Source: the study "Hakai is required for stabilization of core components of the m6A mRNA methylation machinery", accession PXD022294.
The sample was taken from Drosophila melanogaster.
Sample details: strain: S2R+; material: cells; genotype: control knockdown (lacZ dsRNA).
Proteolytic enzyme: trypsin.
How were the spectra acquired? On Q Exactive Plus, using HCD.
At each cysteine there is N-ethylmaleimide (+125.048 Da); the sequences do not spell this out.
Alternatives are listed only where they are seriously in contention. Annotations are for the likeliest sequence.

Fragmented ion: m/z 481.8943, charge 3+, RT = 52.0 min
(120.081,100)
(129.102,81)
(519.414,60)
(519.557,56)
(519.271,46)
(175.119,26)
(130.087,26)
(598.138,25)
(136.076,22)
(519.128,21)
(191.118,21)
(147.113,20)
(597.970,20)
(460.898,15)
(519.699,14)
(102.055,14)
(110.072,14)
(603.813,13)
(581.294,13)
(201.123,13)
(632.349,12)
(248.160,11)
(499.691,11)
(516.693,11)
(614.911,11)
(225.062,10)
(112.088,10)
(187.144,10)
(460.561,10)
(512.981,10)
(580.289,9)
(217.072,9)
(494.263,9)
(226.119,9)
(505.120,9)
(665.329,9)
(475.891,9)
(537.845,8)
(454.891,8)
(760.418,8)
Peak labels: 147.113 is y1, 248.160 is y2, 760.418 is y7, 580.289 is y10 2+, 499.691 is b8 2+, 129.102 is y1-H2O, 130.087 is y1-NH3, 460.561 is precursor-CH4SO 3+, 475.891 is precursor-H2O 3+, 102.055 is imm(E), 110.072 is imm(H), 120.081 is imm(F), 460.898 is precursor-CH4SO 3+ isotope
Top candidate: M[+15.9949]HDHFNAEVVTK 0.90
Formula: C62H94N18O20S
Calculated mass: 1442.6612 Da
Backbone bonds with an ion: 5 of 11
From protein: U5 small nuclear ribonucleoprotein 200 kDa helicase (Brr2, Q9VUV9)
Position in protein: 1731-1742
Protein's organism: Drosophila melanogaster
Observed mass: 1442.661 Da
Residues whose order the peaks leave open: M1-H2, D3-F5, N6-E8